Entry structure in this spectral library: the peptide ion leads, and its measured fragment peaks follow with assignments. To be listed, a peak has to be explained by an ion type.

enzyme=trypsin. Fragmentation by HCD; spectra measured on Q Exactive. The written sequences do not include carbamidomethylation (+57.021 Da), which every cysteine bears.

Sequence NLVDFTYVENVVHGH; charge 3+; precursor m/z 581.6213
102.055(4) "imm(E)";
110.072(9) "imm(H)";
120.081(26) "imm(F)";
136.076(29) "imm(Y)";
156.077(11) "y1";
187.107(2) "int. VD-CO";
195.087(7) "y2-H2O";
200.140(100) "a2";
201.123(19) "int. VE-CO";
213.099(19) "y2";
215.103(10) "int. VD";
221.128(4) "int. FT-CO";
228.135(32) "b2";
229.118(5) "int. VE";
231.113(3) "int. FT-H2O";
235.108(15) "int. DF-CO";
237.123(10) "int. TY-CO";
249.124(5) "int. FT";
263.102(10) "int. DF";
265.119(7) "int. TY";
310.176(4) "b3-NH3";
327.203(10) "b3";
346.140(14) "int. DFT-H2O";
350.158(35) "y3";
362.170(4) "int. VDF";
364.149(10) "int. DFT";
387.188(4) "y7-H2O 2+";
442.231(4) "b4";
445.732(3) "y8 2+";
449.226(20) "y4";
463.218(4) "int. VDFT";
527.260(4) "y9 2+";
548.295(7) "y5";
577.785(4) "y10 2+";
662.338(18) "y6";
708.831(2) "y12 2+";
773.369(6) "y7-H2O";
791.379(35) "y7";
835.404(2) "b7-H2O";
853.413(2) "b7";
873.422(1) "y8-NH3";
890.449(29) "y8";
1053.514(24) "y9";
1154.571(11) "y10"
Certainty: confident

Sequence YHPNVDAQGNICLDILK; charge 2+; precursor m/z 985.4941
101.071(1) "imm(Q)";
110.072(8) "imm(H)";
129.103(5) "y1-H2O";
130.087(4) "y1-NH3";
136.076(7) "imm(Y)";
147.113(8) "y1";
200.103(1) "int. AQ";
212.103(12) "int. PN";
235.122(1) "int. HP";
260.198(7) "y2";
273.135(24) "a2";
285.157(1) "int. GNI";
301.130(100) "b2";
311.172(8) "int. PNV";
373.283(6) "y3";
389.151(6) "int. CLD";
398.179(1) "b3";
426.198(9) "int. PNVD";
488.310(6) "y4";
497.236(3) "int. PNVDA";
502.234(2) "int. ICLD";
512.230(2) "b4";
583.301(1) "a5";
601.397(4) "y5";
611.302(6) "b5";
625.294(3) "int. PNVDAQ";
726.328(6) "b6";
761.419(8) "y6";
797.367(5) "b7";
799.362(7) "b14 2+";
826.918(6) "y15-NH3 2+";
835.436(41) "y15 2+";
894.958(7) "y16-H2O 2+";
903.956(8) "y16 2+";
925.420(7) "b8";
976.483(6) "precursor-H2O 2+";
1045.578(16) "y9";
1173.625(5) "y10";
1209.564(7) "b11";
1244.671(12) "y11";
1359.701(15) "y12";
1458.781(7) "y13";
1572.798(2) "y14";
1597.717(5) "b14";
1652.837(4) "y15-NH3";
1669.861(64) "y15"
Certainty: confident